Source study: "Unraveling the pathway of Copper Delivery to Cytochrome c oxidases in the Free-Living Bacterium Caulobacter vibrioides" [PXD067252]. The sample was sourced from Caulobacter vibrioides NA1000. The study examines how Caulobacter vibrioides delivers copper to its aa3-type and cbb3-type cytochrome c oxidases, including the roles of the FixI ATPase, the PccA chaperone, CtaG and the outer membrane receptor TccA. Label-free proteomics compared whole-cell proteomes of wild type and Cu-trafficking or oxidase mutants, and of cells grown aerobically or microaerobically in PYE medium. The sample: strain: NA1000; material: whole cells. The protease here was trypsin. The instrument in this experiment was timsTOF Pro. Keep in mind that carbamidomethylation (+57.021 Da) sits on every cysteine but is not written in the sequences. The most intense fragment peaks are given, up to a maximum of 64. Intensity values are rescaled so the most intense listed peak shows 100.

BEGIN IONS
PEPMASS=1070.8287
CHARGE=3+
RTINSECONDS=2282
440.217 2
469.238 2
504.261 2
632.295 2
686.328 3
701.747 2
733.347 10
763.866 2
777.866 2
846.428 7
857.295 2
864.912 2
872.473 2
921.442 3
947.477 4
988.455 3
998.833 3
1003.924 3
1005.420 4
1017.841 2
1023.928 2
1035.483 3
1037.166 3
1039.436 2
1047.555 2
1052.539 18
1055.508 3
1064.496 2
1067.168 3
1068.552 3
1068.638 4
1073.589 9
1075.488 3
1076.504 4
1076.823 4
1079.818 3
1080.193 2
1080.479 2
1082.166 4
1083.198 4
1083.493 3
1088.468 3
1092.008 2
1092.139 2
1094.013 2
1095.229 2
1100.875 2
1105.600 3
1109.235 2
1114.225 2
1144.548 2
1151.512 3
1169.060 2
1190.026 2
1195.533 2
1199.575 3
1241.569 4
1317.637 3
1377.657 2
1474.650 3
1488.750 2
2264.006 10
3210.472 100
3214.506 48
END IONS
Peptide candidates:
#1 VTAADAWCRPAPTGAMAGGCYVTLTAGVDDR (60%)
Fragment matches: 3210.47 prec, 2264.01 b(22), 733.35 y(7), 846.43 y(8), 947.48 y(9), 921.44 b(19)^2, 1199.58 b(11), 777.87 y(15)^2, 440.22 b(5)-H2O, 632.30 y(6)